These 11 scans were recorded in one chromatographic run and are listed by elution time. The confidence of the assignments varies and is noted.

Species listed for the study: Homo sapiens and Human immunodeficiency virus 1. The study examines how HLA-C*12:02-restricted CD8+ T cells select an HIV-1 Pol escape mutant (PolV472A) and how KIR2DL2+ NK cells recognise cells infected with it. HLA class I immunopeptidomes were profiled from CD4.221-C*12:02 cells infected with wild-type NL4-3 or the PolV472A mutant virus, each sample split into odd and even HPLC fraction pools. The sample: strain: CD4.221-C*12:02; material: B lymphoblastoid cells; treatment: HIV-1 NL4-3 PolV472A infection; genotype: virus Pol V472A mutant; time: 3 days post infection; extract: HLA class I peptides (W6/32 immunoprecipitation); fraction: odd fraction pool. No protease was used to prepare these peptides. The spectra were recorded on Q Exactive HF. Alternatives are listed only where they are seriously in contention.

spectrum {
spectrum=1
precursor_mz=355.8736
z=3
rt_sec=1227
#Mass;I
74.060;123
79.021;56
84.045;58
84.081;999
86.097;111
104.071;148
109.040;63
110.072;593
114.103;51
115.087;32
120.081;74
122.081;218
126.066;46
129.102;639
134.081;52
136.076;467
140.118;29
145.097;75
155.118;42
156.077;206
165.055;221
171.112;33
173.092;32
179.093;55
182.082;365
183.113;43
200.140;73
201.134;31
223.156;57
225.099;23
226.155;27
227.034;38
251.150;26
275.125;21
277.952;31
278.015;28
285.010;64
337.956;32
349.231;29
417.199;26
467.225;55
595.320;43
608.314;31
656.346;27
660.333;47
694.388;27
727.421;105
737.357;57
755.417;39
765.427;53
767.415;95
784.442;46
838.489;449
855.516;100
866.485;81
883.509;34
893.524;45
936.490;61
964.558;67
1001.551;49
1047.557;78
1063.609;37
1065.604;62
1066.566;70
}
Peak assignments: 84.081 -> imm(K-NH3); 136.076 -> imm(Y); 182.082 -> y1; 74.060 -> a1; 145.097 -> a2; 964.558 -> y8; 1065.604 -> parent; 84.045 -> imm(E-H2O); 467.225 -> y3; 765.427 -> y6; 893.524 -> y7; 595.320 -> y4; 173.092 -> b2; 694.388 -> y5
Sequence: TAKAVKERY (confidence 0.98)
Error: +1.1 ppm; Share of listed intensity explained: 35%; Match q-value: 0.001; Observed mass: 1064.599 Da

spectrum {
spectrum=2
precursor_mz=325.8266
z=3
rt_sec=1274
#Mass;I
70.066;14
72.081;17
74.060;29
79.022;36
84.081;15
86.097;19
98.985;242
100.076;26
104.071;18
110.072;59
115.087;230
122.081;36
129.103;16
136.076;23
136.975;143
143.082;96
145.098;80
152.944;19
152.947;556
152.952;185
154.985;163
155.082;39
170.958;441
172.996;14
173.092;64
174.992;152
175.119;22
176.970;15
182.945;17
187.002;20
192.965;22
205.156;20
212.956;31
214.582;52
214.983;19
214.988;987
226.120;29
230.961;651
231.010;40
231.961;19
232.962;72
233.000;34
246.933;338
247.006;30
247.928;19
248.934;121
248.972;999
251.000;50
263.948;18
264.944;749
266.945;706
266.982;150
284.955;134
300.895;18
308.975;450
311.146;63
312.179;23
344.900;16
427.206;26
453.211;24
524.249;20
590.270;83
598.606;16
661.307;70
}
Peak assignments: 115.087 -> a2; 143.082 -> b2; 590.270 -> y4; 661.307 -> y5; 110.072 -> imm(H); 74.060 -> imm(T); 427.206 -> y3; 312.179 -> y2; 136.076 -> imm(Y)
Sequence: AAATAYDRH (confidence 0.90)
Error: +1.0 ppm; Share of listed intensity explained: 7%; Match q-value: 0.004; Observed mass: 974.458 Da

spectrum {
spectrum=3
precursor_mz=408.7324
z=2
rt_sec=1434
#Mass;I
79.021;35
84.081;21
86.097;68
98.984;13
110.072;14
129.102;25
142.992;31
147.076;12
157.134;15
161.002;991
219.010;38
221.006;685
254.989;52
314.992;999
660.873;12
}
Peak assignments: 86.097 -> imm(L/I); 84.081 -> imm(K-NH3); 157.134 -> a2; 147.076 -> y2
Sequence: IAKQATGGA (confidence 0.60); else other (confidence 0.40)
Observed mass: 815.450 Da

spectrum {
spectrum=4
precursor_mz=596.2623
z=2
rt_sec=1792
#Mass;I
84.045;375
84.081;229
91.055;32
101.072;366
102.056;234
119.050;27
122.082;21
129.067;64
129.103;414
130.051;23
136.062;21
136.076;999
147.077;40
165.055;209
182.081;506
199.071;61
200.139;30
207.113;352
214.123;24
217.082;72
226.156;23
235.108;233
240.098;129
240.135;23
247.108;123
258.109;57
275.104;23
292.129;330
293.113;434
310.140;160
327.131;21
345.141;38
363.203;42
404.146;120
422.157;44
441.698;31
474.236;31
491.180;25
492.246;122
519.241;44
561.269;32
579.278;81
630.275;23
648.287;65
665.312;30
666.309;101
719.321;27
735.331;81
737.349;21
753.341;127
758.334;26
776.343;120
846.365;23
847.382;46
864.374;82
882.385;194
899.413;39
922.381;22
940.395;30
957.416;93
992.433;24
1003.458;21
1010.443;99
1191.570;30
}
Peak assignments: 136.076 -> imm(Y); 182.081 -> y1; 293.113 -> y2-NH3; 84.045 -> imm(E-H2O); 101.072 -> imm(Q); 207.113 -> a2; 292.129 -> y2-H2O; 102.056 -> imm(E); 235.108 -> b2; 84.081 -> imm(K-NH3); 882.385 -> b8; 310.140 -> y2; 240.098 -> int(EQ-H2O); 753.341 -> b7; 492.246 -> b4; 666.309 -> b6; 1010.443 -> b9; 957.416 -> y8; 864.374 -> b8-H2O; 579.278 -> b5; 735.331 -> b7-H2O; 217.082 -> int(ES); 199.071 -> int(ES-H2O); 258.109 -> int(EQ); 422.157 -> y3-NH3; 363.203 -> b3; 345.141 -> int(SEQ); 561.269 -> b5-H2O; 441.698 -> b8++; 474.236 -> b4-H2O; 940.395 -> y8-NH3; 200.139 -> int(AK); 992.433 -> b9-H2O; 327.131 -> int(SEQ-H2O)
Sequence: YAKESSSEQY (confidence 0.99)
Error: +0.8 ppm; Share of listed intensity explained: 77%; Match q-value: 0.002; Observed mass: 1190.510 Da

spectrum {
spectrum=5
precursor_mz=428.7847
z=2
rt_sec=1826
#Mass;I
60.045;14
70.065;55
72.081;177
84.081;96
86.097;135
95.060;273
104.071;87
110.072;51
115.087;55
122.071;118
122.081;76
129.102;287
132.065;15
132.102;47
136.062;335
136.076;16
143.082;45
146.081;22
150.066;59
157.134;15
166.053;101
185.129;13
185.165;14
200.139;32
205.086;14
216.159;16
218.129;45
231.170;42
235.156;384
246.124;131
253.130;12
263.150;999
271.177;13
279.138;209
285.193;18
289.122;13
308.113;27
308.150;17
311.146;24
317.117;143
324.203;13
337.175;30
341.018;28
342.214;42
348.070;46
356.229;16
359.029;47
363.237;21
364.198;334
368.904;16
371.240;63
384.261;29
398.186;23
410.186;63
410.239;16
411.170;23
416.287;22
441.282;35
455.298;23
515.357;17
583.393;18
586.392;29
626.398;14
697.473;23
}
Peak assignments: 72.081 -> imm(V); 86.097 -> imm(L/I); 84.081 -> imm(K-NH3); 115.087 -> a2; 132.102 -> y1; 143.082 -> b2; 231.170 -> y2; 342.214 -> b4; 441.282 -> b5; 586.392 -> y6; 416.287 -> y4; 363.237 -> b8++; 515.357 -> y5; 626.398 -> b7; 271.177 -> b3; 324.203 -> b4-H2O
Sequence: AAKAVGKVI (confidence 0.90)
Error: +0.8 ppm; Share of listed intensity explained: 15%; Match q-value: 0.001; Observed mass: 855.555 Da

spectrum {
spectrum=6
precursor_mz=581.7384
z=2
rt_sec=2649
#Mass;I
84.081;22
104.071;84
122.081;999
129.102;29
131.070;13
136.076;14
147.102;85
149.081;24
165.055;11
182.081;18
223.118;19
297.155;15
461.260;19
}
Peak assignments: 182.081 -> y1; 136.076 -> imm(Y)
Sequence: YSYHSDEVY (confidence 0.60); else other (confidence 0.40)
Observed mass: 1161.462 Da

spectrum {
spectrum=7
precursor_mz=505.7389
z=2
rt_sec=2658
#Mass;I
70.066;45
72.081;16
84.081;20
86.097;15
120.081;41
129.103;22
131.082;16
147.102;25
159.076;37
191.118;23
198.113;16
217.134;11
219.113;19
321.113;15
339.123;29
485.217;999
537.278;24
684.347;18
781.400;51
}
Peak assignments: 120.081 -> imm(F); 159.076 -> y2-H2O; 191.118 -> a2; 219.113 -> b2
Sequence: FAESGWRSA (confidence 0.60); else other (confidence 0.40)
Observed mass: 1009.463 Da

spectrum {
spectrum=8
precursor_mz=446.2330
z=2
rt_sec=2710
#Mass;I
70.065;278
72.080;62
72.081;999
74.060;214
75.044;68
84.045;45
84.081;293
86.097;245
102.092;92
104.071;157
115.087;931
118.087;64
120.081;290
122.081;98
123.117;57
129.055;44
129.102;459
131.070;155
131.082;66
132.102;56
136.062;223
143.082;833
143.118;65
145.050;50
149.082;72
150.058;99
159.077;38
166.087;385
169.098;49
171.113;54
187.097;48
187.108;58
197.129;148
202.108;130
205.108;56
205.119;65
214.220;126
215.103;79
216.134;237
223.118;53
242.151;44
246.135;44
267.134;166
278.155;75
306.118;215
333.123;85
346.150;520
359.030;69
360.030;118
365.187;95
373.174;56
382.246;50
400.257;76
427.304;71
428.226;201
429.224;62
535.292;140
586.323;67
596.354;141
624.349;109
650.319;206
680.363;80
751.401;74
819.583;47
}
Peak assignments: 72.081 -> imm(V); 115.087 -> a2; 143.082 -> b2; 84.081 -> imm(K-NH3); 86.097 -> imm(L/I); 650.319 -> y6; 535.292 -> y5; 150.058 -> y1; 365.187 -> y3; 278.155 -> y2; 373.174 -> int(DGLS); 242.151 -> b3
Sequence: AAVDGLSKM (confidence 0.99)
Error: -1.9 ppm; Share of listed intensity explained: 39%; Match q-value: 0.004; Observed mass: 890.451 Da

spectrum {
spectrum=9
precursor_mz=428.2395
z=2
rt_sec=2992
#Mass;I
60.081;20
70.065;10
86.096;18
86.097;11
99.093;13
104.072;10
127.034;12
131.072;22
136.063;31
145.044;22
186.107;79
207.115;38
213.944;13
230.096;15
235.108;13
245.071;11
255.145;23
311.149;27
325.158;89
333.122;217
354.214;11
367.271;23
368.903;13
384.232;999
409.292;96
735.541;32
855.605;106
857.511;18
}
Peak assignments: 207.115 -> a2; 255.145 -> y2; 86.096 -> imm(L/I); 235.108 -> b2; 354.214 -> y3; 70.065 -> imm(P)
Sequence: FSGPIVVH (confidence 0.90)
Error: -0.7 ppm; Share of listed intensity explained: 6%; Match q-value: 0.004; Observed mass: 854.464 Da

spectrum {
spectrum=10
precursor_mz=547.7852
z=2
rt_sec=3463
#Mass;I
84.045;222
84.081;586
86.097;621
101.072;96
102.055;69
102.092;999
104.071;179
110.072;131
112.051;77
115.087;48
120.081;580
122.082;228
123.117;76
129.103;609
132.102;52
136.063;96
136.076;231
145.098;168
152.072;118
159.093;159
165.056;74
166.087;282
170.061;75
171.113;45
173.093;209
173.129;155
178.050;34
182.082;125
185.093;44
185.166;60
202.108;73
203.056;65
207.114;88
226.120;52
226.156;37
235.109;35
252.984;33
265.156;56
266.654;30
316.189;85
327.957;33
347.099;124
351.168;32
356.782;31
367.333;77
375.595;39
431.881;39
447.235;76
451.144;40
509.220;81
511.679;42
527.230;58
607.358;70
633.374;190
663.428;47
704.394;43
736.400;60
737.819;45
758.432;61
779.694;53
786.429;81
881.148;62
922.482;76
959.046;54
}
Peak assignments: 136.076 -> imm(Y); 84.045 -> imm(E-H2O); 173.093 -> b2; 145.098 -> a2; 159.093 -> imm(W); 182.082 -> y1; 922.482 -> y7; 607.358 -> y5; 102.055 -> imm(E); 736.400 -> y6
Sequence: TAWEVRAVY (confidence 0.90)
Error: +0.2 ppm; Share of listed intensity explained: 16%; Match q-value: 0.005; Observed mass: 1093.556 Da

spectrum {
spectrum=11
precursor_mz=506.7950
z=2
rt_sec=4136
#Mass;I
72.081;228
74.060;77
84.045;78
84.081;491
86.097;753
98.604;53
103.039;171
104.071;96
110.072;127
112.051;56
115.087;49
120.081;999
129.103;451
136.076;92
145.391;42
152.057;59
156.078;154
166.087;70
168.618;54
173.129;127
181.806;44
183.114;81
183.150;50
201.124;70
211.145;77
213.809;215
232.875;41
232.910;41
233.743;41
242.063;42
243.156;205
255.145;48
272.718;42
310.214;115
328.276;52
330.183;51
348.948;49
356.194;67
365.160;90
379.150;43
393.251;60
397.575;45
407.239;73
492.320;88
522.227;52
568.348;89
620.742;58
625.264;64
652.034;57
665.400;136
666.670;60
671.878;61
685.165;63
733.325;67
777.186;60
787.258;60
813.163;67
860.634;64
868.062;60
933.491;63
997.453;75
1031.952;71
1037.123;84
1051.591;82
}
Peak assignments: 120.081 -> imm(F); 86.097 -> imm(L/I); 72.081 -> imm(V); 156.078 -> y1; 665.400 -> y6; 173.129 -> a2; 110.072 -> imm(H); 310.214 -> int(PLV); 568.348 -> y5; 183.114 -> b2-H2O; 74.060 -> imm(T); 201.124 -> b2; 356.194 -> y3; 330.183 -> b3-H2O; 255.145 -> y2
Sequence: ISFPLVTVH (confidence 0.99)
Error: +0.1 ppm; Share of listed intensity explained: 42%; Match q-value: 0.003; Observed mass: 1011.575 Da